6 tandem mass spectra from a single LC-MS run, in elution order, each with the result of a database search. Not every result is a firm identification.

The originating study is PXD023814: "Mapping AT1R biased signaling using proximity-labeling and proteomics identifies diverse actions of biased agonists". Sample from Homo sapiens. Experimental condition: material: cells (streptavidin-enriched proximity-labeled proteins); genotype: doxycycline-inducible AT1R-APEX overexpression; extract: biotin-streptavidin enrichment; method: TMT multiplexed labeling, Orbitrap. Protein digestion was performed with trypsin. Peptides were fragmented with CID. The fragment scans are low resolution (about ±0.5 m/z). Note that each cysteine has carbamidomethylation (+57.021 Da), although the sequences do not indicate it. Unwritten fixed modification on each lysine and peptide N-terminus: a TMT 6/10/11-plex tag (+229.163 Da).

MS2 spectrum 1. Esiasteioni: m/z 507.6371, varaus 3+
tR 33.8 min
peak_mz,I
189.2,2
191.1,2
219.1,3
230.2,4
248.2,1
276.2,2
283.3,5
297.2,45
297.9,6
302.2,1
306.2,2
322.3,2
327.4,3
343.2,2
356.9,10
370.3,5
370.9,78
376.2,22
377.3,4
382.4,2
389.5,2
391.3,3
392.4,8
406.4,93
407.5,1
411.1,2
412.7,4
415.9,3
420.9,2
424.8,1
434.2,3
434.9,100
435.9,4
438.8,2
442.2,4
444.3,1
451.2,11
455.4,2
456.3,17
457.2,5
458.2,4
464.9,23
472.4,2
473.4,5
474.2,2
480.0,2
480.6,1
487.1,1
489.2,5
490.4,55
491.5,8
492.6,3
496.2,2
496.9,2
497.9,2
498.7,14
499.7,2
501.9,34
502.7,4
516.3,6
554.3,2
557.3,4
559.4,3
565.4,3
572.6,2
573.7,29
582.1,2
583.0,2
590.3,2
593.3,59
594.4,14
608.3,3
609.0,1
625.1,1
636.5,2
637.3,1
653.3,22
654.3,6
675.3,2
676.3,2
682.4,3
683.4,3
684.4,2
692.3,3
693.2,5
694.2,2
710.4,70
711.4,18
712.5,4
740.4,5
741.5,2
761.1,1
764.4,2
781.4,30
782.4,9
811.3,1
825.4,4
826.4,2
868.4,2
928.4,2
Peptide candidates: {"ILHFAGYNK": "99%"}
PTMs: only the fixed ones | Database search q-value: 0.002 | Protein's organism: Homo sapiens | Observed mass: 1519.889 Da
What each peak is: 297.2 b3 2+ | 343.2 b1 | 370.9 b4 2+ | 376.2 y1 | 377.3 y1 13C | 391.3 y5 2+ | 406.4 b5 2+ | 434.9 b6 2+ | 456.3 b2 | 457.2 b2 13C | 464.9 y6 2+ | 490.4 y2 | 491.5 y2 13C | 501.9 prec-H2O 3+ | 516.3 b7 2+ | 565.4 a3 | 573.7 b8 2+ | 593.3 b3 | 594.4 b3 13C | 653.3 y3 | 654.3 y3 13C | 710.4 y4 | 711.4 y4 13C | 740.4 b4 | 741.5 b4 13C | 781.4 y5 | 782.4 y5 13C | 868.4 b6 | 928.4 y6

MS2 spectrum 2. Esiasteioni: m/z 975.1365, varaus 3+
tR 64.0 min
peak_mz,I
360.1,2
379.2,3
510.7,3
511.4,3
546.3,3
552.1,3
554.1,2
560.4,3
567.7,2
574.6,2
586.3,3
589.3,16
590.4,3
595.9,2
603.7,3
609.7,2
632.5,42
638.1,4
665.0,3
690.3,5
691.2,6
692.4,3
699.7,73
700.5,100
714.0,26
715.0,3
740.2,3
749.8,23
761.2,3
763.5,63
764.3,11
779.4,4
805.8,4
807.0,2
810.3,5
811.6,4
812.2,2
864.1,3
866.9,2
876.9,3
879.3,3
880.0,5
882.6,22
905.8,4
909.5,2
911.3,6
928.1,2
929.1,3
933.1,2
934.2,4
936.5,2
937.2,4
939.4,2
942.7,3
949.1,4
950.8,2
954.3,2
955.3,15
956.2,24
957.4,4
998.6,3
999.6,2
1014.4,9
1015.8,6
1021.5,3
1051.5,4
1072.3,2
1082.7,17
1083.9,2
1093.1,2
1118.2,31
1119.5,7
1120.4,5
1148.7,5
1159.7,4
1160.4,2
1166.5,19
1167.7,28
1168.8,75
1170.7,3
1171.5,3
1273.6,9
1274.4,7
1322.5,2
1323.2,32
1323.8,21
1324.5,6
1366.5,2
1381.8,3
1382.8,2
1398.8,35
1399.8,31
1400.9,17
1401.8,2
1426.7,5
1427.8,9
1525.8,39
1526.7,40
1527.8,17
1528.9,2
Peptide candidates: {"AFDEDEDDPYVPMRPGVATPLVSSS": "99%"}
PTMs: only the fixed ones | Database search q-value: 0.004 | Protein's organism: Homo sapiens | Observed mass: 2922.388 Da
What each peak is: 379.2 y4 | 589.3 y6 | 590.4 y6 13C | 632.5 b9 2+ | 690.3 y7 | 699.7 y14 2+ | 714.0 b10 2+ | 749.8 y15 2+ | 763.5 b11 2+ | 936.5 b6 | 937.2 y18 2+ | 955.3 b14 2+ | 1014.4 y11 | 1051.5 b7 | 1166.5 b8 | 1170.7 y12 | 1398.8 y14 | 1399.8 y14 13C | 1426.7 b10 | 1525.8 b11 | 1526.7 b11 13C

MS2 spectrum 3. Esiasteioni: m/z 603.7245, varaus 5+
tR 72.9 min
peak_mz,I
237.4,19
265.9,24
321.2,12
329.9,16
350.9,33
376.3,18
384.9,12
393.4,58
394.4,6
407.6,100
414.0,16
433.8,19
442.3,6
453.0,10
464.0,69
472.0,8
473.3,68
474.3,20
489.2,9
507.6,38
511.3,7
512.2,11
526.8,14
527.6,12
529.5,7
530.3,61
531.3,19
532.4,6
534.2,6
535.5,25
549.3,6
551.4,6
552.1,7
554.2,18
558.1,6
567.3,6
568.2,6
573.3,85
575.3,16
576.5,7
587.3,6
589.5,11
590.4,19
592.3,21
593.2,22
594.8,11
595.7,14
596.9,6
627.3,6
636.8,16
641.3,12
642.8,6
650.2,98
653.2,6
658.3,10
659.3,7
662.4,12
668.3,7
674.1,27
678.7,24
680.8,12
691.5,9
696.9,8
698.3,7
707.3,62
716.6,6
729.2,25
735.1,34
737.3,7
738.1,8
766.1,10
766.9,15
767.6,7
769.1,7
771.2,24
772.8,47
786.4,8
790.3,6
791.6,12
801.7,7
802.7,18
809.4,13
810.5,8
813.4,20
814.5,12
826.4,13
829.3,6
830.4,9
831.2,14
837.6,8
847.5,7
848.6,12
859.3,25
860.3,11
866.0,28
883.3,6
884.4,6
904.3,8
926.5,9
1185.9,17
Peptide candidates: {"VCNPIISGLYQGAGGPGPGGFGAQGPK": "99%"}
PTMs: only the fixed ones | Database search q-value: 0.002 | Protein's organism: Homo sapiens | Observed mass: 3013.586 Da
What each peak is: 237.4 y2 2+ | 329.9 y4 2+ | 350.9 b4 2+ | 376.3 y1 | 464.0 b6 2+ | 473.3 y2 | 474.3 y2 13C | 489.2 b2 | 530.3 y3 | 531.3 y3 13C | 575.3 a3 | 641.3 y4-NH3 | 650.2 y12 2+ | 658.3 y4 | 678.7 y13 2+ | 707.3 y14 2+ | 729.2 y5 | 771.2 y16 2+ | 786.4 y6 | 813.4 b5 | 814.5 b5 13C | 830.4 b14 2+ | 859.3 b15 2+ | 926.5 b6

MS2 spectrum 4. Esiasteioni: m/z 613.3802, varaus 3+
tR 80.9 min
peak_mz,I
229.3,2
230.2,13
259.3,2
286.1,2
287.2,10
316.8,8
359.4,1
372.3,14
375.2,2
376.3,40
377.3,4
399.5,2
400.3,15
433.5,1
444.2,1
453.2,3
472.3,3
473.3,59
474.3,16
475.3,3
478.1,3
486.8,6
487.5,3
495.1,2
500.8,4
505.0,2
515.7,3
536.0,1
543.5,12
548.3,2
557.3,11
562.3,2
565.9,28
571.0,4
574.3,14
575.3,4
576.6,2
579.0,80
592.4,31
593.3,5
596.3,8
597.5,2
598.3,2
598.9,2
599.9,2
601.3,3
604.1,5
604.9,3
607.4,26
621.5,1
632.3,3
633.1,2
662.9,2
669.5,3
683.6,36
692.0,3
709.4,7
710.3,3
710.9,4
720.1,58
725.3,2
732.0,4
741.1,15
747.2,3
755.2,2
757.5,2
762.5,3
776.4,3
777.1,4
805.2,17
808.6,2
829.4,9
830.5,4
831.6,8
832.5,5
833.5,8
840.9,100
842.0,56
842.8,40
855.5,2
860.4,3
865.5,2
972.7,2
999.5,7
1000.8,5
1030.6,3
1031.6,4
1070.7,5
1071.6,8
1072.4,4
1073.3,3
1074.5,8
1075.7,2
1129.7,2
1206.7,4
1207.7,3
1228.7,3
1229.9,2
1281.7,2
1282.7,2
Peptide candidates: unassigned
Observed mass: 1837.119 Da

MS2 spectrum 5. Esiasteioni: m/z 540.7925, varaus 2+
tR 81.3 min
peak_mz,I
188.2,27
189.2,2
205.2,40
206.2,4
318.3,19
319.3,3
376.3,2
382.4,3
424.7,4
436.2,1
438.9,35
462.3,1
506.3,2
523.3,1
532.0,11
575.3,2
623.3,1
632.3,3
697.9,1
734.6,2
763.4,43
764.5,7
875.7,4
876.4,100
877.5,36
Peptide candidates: {"MTLGMIW": "99%"}
PTMs: only the fixed ones | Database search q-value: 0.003 | Observed mass: 1079.570 Da
What each peak is: 188.2 y1-NH3 | 205.2 y1 | 318.3 y2 | 462.3 b2 | 532.0 prec-H2O 2+ | 575.3 b3 | 632.3 b4 | 763.4 b5 | 764.5 b5 13C | 876.4 b6 | 877.5 b6 13C

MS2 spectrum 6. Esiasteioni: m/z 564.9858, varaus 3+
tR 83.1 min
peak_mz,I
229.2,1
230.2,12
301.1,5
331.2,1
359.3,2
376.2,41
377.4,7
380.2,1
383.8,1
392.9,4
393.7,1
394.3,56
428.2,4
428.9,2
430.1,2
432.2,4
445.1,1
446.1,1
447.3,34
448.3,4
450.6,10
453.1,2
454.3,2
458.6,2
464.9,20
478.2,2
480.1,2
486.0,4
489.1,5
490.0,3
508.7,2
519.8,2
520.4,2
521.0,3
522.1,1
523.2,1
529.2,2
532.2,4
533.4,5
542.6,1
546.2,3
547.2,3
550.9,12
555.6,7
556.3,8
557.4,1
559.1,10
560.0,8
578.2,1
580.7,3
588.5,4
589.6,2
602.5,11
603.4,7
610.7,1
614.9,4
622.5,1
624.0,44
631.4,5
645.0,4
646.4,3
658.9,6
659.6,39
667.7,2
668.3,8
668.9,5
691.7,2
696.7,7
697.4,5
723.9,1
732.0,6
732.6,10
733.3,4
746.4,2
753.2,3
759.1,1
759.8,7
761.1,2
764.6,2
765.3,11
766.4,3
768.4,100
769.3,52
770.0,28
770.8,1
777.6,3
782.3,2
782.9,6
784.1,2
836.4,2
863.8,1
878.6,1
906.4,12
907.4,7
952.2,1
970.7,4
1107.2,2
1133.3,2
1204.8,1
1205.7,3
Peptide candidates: {"AMTLMEYLIK + a sodium ion in place of a proton (+21.982 Da) (site open)": "40%"}
Observed mass: 1691.936 Da
What each peak is: 301.1 b1 | 359.3 y1-NH3 | 376.2 y1 | 377.4 y1 13C | 432.2 b2 | 450.6 y5-NH3 2+ | 464.9 b6 2+ | 533.4 b3 | 559.1 prec-H2O 3+ | 580.7 y7 2+ | 602.5 y3 | 631.4 y8 2+ | 646.4 b4 | 659.6 b9 2+ | 765.3 y4 | 766.4 y4 13C | 777.6 b5